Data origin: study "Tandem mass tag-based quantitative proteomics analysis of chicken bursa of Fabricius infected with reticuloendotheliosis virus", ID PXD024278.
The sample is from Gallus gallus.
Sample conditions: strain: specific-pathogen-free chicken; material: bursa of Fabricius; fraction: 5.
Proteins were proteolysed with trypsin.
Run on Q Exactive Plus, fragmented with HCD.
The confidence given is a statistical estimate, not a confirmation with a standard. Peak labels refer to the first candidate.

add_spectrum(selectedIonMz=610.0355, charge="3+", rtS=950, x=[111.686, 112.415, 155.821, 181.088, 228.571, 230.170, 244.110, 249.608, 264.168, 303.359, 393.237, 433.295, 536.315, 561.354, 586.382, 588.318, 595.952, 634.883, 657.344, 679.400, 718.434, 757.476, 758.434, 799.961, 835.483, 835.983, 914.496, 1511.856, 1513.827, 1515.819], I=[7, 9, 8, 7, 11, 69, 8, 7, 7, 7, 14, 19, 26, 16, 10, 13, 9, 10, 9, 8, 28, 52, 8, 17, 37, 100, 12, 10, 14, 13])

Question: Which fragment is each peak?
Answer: y2 = 433.295 | y3 = 561.354 | y5 = 757.476 | y7²⁺ = 586.382 | y9²⁺ = 718.434 | b1 = 393.237 | b3 = 657.344 | b5²⁺ = 536.315 | int TYGK[TMT6plex] = 679.400 | whole tag = 230.170

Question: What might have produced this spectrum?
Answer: [TMT6plex]-YTYGK[TMT6plex]PVQGK[TMT6plex], probability 0.99

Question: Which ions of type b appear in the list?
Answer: b1, b3 and b5.

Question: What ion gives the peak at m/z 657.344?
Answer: The peak at m/z 657.344 is b3: the first 3 residues (YTY), charge 1+.

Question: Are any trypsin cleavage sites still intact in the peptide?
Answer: None present.